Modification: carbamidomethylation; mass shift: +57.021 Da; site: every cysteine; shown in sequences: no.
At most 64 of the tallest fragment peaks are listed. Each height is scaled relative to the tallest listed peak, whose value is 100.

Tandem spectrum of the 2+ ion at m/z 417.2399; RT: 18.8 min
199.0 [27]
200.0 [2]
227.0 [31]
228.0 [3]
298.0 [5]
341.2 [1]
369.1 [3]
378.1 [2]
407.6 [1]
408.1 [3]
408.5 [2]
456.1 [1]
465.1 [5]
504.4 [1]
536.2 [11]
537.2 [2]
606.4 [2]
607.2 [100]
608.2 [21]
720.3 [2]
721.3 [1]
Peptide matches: {"LLAASGSSK": 0.99}
Theoretical neutral mass: 832.4654 Da
Precursor error: -0.2 ppm
Share of listed intensity explained: 94%
Cleavages seen: 5 of 8
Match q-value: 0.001
Precursor neutral mass: 832.465 Da
Residues the ladder does not order: G6-K9
Assigned peaks: [(199.0, "a2+"), (227.0, "b2+"), (298.0, "b3+"), (369.1, "b4+"), (378.1, "y4+"), (408.1, "p-H2O++"), (465.1, "y5+"), (536.2, "y6+"), (537.2, "y6+ iso1"), (607.2, "y7+"), (608.2, "y7+ iso1"), (720.3, "y8+"), (721.3, "y8+ iso1")]

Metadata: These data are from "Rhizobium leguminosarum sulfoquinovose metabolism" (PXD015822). Taxon: Rhizobium cf. leguminosarum. Conditions of this sample: material: whole cell lysate; treatment: sulfoquinovose. Enzymatic digestion was performed using trypsin. Instrument: LTQ Orbitrap Elite; fragmentation: CID. MS2 resolution: low (0.5 m/z tolerance).